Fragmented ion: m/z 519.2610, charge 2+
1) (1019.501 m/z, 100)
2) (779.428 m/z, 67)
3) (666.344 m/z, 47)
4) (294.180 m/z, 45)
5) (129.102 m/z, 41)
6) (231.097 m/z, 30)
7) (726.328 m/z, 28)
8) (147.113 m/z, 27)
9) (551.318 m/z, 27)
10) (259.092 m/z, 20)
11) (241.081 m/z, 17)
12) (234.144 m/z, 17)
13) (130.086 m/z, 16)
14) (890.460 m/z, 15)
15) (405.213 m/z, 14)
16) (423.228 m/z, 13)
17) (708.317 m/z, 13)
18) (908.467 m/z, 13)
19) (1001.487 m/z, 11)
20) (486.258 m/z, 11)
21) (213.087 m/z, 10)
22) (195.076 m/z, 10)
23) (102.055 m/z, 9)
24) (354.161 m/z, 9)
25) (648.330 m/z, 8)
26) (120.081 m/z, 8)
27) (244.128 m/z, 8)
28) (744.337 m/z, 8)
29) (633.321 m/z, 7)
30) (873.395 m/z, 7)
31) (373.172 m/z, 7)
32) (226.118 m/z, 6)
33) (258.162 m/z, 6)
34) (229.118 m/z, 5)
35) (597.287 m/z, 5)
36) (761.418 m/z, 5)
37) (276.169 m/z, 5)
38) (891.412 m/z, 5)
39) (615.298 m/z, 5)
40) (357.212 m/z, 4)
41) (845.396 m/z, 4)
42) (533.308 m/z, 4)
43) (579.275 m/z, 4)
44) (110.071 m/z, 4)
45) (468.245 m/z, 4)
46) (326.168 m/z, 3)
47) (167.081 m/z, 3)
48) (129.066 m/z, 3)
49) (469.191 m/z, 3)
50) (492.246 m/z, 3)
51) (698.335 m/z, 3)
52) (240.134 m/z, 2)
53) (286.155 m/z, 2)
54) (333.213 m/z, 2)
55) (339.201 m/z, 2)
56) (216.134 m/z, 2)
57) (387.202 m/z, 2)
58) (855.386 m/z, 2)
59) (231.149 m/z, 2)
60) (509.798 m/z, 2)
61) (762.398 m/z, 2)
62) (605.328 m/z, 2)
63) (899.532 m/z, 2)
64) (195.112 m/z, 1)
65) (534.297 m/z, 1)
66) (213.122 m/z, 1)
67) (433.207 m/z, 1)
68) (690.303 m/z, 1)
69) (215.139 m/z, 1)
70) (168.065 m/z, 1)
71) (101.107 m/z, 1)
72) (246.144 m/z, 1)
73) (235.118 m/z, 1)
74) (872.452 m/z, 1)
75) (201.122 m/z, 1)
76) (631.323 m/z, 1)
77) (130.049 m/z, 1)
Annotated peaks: 147.113 y1+ | 294.180 y2+ | 423.228 y3+ | 551.318 y4+ | 666.344 y5+ | 779.428 y6+ | 908.467 y7+ | 259.092 b2+ | 615.298 b5+ | 744.337 b6+ | 891.412 b7+ | 129.102 y1-H2O+ | 130.086 y1-NH3+ | 276.169 y2-H2O+ | 405.213 y3-H2O+ | 533.308 y4-H2O+ | 648.330 y5-H2O+ | 761.418 y6-H2O+ | 762.398 y6-NH3+ | 890.460 y7-H2O+ | 241.081 b2-H2O+ | 354.161 b3-H2O+ | 469.191 b4-H2O+ | 597.287 b5-H2O+ | 726.328 b6-H2O+ | 873.395 b7-H2O+ | 102.055 a1+ | 231.097 a2+ | 201.122 int LD-CO | 216.134 int DK-CO | 229.118 int LD | 244.128 int DK | 357.212 int LDK | 373.172 int DKE | 486.258 int ELDK | 101.107 immonium K | 120.081 immonium F
Sequences that fit:
#1 EELDKEFK [very high]
Modified residues: none; Mass error: -0.2 ppm; Backbone bonds with an ion: 7 of 7; Precursor neutral mass: 1036.507 Da; Order not fixed by the main ion series: none

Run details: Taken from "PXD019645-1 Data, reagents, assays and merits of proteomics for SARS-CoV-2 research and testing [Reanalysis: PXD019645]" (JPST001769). Protein cleavage by trypsin. Acquisition instrument: Orbitrap Fusion Lumos.